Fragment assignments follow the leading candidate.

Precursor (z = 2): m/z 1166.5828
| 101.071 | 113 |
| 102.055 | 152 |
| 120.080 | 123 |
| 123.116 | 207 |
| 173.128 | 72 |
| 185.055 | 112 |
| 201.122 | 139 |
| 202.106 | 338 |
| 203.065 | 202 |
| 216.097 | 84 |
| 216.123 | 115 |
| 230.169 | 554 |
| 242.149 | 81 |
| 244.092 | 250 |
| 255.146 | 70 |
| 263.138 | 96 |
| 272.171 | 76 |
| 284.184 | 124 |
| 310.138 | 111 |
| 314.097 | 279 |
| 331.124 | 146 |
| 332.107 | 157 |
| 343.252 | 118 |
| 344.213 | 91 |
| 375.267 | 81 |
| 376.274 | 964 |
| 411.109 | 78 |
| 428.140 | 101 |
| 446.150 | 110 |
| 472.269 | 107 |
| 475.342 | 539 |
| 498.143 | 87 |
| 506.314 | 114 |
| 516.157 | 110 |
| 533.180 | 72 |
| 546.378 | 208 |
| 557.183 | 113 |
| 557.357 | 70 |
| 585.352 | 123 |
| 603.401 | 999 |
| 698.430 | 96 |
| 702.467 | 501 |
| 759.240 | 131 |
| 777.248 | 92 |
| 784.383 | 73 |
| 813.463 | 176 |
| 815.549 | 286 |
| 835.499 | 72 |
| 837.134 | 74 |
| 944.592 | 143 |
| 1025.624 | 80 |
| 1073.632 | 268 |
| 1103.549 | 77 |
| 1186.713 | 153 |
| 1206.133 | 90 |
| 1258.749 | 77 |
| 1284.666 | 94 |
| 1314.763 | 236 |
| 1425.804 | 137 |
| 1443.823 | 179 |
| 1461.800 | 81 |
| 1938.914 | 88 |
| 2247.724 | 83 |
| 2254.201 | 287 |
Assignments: 376.27 y1 +K[TMT6plex]; 475.34 y2 +V; 546.38 y3 +A; 603.40 y4 +G; 702.47 y5 +V; 815.55 y6 +L; 944.59 y7 +E; 1073.63 y8 +E; 1186.71 y9 +L; 1314.76 y11 +GA; 203.07 b2 +DS; 332.11 b3 +E; 777.25 b7; 1425.80 y12-NH3; 185.06 b2-H2O; 314.10 b3-H2O; 516.16 b5-H2O; 759.24 b7-H2O; 216.10 int(SQ); 242.15 int(IQ); 244.09 int(QD); 331.12 int(DSQ); 446.15 int(DSQD); 101.07 imm Q; 102.06 imm E; 230.17 intact tag
Candidate: DSEDSQDIQGALEELVGAVK[TMT6plex]
How sure: 90%
PTMs: a TMT 6/10/11-plex tag on K20
Mass error: -5.7 ppm
Share of listed intensity explained: 62%
Bonds covered: 13 of 19
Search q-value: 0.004
Protein's organism: Nematostella vectensis
Neutral mass: 2331.151 Da
Residues the ladder does not order: D1-S2, D4-D7, I8-Q9, G10-A11

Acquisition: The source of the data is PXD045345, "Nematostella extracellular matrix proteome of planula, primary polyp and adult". The sample derives from Nematostella vectensis. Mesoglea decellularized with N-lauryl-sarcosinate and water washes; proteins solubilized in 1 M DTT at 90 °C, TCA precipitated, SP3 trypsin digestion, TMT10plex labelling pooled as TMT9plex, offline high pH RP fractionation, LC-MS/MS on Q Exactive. Sample details: material: decellularized mesoglea (extracellular matrix). Proteolysis: trypsin. Measured on Q Exactive.